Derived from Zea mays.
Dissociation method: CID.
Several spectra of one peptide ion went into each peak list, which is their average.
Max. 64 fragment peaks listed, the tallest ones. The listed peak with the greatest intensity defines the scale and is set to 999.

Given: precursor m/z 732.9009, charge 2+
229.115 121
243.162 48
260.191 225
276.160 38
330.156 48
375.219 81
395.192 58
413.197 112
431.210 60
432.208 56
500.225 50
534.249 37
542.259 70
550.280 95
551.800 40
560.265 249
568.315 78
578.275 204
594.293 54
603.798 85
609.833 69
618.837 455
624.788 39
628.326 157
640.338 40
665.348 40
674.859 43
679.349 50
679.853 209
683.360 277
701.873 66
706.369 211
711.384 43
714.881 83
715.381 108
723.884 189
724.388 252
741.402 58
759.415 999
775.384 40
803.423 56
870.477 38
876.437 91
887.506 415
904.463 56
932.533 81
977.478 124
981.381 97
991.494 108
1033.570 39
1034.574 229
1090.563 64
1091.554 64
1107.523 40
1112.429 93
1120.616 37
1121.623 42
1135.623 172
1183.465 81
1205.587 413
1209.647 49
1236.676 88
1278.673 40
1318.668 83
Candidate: VETTFKPTSVDIK
Confidence: 99%
Also possible: none close
PTMs: none
Formula: C66H109N15O22
Cleavages seen: 12 of 12
Peak assignments: y2 = 260.191, y3 = 375.219, y7 = 759.415, y8 = 887.506, y9 = 1034.574, y10 = 1135.623, y10 2+ = 568.315, y11 = 1236.676, y11 2+ = 618.837, y12 2+ = 683.360, b2 = 229.115, b3 = 330.156, b4 = 431.210, b5 = 578.275, b6 = 706.369, b7 = 803.423, b8 = 904.463, b9 = 991.494, b10 = 1090.563, b11 = 1205.587, b12 = 1318.668, y7-H2O = 741.402, y8-NH3 = 870.477, y11-H2O 2+ = 609.833, b4-H2O = 413.197, b5-H2O = 560.265, b11-H2O 2+ = 594.293, a5 = 550.280, prec-H2O 2+ = 723.884, prec-NH3 2+ = 724.388, PTSVD internal = 500.225, b10 M+1 = 1091.554